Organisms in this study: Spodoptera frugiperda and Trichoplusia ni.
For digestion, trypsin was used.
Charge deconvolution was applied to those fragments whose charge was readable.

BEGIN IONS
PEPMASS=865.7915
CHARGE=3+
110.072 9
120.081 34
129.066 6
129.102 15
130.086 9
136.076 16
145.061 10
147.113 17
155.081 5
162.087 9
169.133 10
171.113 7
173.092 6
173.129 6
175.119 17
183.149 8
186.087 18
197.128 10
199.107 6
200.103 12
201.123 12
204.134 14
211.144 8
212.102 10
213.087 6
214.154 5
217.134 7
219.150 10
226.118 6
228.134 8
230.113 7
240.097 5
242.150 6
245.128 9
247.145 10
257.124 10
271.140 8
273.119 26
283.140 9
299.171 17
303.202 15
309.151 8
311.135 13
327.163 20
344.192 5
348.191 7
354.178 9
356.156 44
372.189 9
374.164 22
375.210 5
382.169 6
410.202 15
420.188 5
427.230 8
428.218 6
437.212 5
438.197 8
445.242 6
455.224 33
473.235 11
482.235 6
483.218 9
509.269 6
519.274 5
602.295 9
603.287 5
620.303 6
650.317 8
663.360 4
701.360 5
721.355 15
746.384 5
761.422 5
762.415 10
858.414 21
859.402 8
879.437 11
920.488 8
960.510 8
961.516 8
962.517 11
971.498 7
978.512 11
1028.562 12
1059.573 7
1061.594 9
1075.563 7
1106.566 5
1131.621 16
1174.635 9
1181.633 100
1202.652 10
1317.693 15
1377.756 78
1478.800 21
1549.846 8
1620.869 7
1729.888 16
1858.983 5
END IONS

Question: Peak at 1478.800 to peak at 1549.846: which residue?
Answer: Measured gap 71.046 versus residue mass 71.037: a match to alanine (A).

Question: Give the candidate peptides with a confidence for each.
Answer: SGQTVFVQGAAATPVPLLHAMTDVGK (confidence 0.99)

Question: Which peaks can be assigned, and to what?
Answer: 147.113 -> y1, 204.134 -> y2, 303.202 -> y3, 519.274 -> y5, 650.317 -> y6, 721.355 -> y7, 858.414 -> y8, 971.498 -> y9, 1181.633 -> y11, 1377.756 -> y13, 1478.800 -> y14, 1549.846 -> y15, 1620.869 -> y16, 145.061 -> b2, 273.119 -> b3, 374.164 -> b4, 473.235 -> b5, 620.303 -> b6, 129.102 -> y1-18, 130.086 -> y1-17, 1858.983 -> y19-18, 356.156 -> b4-18, 455.224 -> b5-18, 602.295 -> b6-18, 701.360 -> b7-18, 445.242 -> a5, 129.066 -> int(GA), 155.081 -> int(AT-18), 169.133 -> int(PV-28), 171.113 -> int(TP-28), 173.092 -> int(AT), 173.129 -> int(TV-28), 183.149 -> int(PL-28), 186.087 -> int(GQ), 197.128 -> int(PV), 199.107 -> int(TP), 200.103 -> int(GAA), 201.123 -> int(TV), 211.144 -> int(PL), 212.102 -> int(QT-18), 219.150 -> int(VF-28), 228.134 -> int(VQ), 230.113 -> int(QT), 247.145 -> int(VF), 257.124 -> int(QGA), 271.140 -> int(GAAA), 348.191 -> int(TVF), 663.360 -> int(PLLHAM), 110.072 -> immonium H, 120.081 -> immonium F

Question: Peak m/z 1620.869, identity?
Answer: Ion: y16. m/z: 1620.869. Corresponds to the last 16 residues (AATPVPLLHAMTDVGK), charge 1+.

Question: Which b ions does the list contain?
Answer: b2, b3, b4, b5 and b6.